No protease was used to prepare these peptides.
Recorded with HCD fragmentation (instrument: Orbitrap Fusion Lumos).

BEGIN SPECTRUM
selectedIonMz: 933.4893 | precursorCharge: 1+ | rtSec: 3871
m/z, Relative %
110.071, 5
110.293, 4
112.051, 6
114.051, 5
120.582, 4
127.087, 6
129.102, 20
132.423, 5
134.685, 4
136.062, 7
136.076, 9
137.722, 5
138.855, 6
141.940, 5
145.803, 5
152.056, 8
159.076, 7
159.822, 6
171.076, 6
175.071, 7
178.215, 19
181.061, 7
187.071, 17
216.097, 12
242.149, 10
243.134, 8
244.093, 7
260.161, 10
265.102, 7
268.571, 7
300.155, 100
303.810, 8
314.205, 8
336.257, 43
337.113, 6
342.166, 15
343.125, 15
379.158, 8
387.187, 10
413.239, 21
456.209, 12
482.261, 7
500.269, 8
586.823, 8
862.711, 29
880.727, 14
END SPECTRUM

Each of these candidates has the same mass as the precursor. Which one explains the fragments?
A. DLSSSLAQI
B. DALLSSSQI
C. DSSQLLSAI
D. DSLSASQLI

Option B. b and y ion matches: 1 for A, 5 for B, 0 for C and 0 for D.

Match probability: 99%
Fragment annotation: 159.076 -> a2+ | 187.071 -> b2+ | 242.149 -> y2-H2O+ | 260.161 -> y2+ | 300.155 -> b3+ | 314.205 -> internal LLS | 413.239 -> b4+ | 482.261 -> b5-H2O+ | 500.269 -> b5+